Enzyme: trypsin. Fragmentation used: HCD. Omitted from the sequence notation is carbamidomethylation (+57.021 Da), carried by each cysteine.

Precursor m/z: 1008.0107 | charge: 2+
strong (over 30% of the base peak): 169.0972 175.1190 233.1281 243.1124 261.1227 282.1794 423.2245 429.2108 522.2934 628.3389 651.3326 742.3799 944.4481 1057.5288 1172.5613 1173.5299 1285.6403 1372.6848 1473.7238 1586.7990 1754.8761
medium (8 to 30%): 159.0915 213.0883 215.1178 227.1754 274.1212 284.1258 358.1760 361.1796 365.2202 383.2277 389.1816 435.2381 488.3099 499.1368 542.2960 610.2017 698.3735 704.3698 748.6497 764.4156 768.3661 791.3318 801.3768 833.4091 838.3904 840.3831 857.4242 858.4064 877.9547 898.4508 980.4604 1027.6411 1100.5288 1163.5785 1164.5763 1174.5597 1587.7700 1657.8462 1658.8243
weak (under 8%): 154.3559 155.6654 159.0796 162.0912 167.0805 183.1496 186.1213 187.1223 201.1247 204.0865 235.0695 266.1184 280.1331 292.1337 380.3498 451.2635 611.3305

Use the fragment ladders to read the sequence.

The precursor ion (m/z 1008.0107, charge 2+) has a neutral mass of 2014.007 Da.

From a start of water plus a proton (19.018), the y ions read from the C-terminal end:
y1 175.1190: +156.1012 = R
y? 361.1796: +186.0606 = perhaps W, or A + D, or E + G (order unknown)
y? 628.3389: +267.1593 = a gap that this step does not resolve
y? 742.3799: +114.0410 = N
y? 857.4242: +115.0443 = D
y? 944.4481: +87.0239 = S
y? 1057.5288: +113.0807 = L/I
y? 1172.5613: +115.0325 = D
y? 1285.6403: +113.0790 = L/I
y? 1372.6848: +87.0445 = S
y? 1473.7238: +101.0390 = T
y? 1586.7990: +113.0752 = L/I
y? 1657.8462: +71.0472 = A
Taking the last y ion from MH+ leaves 357.17 = a gap that this step does not resolve

b-ion series, N-terminus onward, starting at 1.007 (a proton):
b2 261.1227: +260.1154 = perhaps L/I + M(+15.99), or P + Y (order unknown)
b3 358.1760: +97.0533 = P
b4 429.2108: +71.0348 = A
b5 542.2960: +113.0852 = L/I

These steps get as far as <260.1154>PALTSLDLSDN<267.1593><186.0606>R, leaving the gaps open. Read L as L or I.

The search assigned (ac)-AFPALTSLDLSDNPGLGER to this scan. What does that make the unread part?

260.1154: (ac)-AF, 260.116 by calculation
267.1593: PGL, 267.158 by calculation
186.0606: GE, 186.064 by calculation
Peptide mass: 2014.001 Da (calculated).

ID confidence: very high, 99%
Peak labels: 169.10 int PA, 175.12 y(1), 201.12 int SL, 233.13 a(2), 243.11 b(2)-H2O, 261.12 b(2), 282.18 int PAL, 358.18 b(3), 361.18 y(3), 383.23 int PALT, 429.21 b(4), 542.30 b(5), 628.34 y(6), 742.38 y(7), 840.38 y(8)-NH3, 857.42 y(8), 877.95 y(17)²⁺, 944.45 y(9), 1057.53 y(10), 1172.56 y(11), 1285.64 y(12), 1372.68 y(13), 1473.72 y(14), 1586.80 y(15), 1657.85 y(16), 1754.88 y(17)